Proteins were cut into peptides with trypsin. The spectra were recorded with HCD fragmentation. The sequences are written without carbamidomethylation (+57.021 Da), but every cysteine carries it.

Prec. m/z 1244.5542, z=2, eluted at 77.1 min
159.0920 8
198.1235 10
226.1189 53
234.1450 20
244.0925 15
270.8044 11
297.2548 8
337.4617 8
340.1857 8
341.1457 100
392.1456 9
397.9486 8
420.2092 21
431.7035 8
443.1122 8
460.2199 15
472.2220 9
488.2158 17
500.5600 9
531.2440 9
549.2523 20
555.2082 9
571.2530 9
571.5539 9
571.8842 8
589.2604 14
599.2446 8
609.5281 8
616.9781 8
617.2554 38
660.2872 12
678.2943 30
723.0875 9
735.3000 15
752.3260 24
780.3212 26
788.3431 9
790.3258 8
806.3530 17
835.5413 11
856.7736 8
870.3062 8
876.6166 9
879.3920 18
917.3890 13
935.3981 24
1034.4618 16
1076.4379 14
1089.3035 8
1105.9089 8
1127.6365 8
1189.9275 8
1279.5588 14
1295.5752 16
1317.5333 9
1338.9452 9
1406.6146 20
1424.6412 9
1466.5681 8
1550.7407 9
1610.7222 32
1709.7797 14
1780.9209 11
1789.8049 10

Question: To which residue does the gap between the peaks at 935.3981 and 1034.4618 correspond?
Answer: The gap comes to 99.0637. The residue that fits is valine (V), residue mass 99.0684.

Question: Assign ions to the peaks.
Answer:
159.0920,immonium W
198.1235,a2
226.1189,b2
234.1450,y2
244.0925,internal-QD
341.1457,b3
392.1456,internal-DFE
420.2092,y4
460.2199,a4
488.2158,b4
531.2440,y5-H2O
549.2523,y5
555.2082,internal-DFEY
589.2604,a5
599.2446,b5-H2O
617.2554,b5
660.2872,y6-H2O
678.2943,y6
752.3260,a6
780.3212,b6
788.3431,y7-H2O
806.3530,y7
879.3920,b7
917.3890,y8-H2O
935.3981,y8
1034.4618,y9
1295.5752,y11
1406.6146,y12-NH3

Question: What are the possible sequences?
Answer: PQDFEYVWQNFVEQEEGESK - high, 99%

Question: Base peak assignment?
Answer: The peak at m/z 341.1457 is b3: the first 3 residues (PQD), charge 1+.

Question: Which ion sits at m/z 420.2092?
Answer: Peak at m/z 420.2092, assigned y4: the last 4 residues (GESK), charge 1+.

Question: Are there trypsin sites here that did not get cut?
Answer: No missed sites.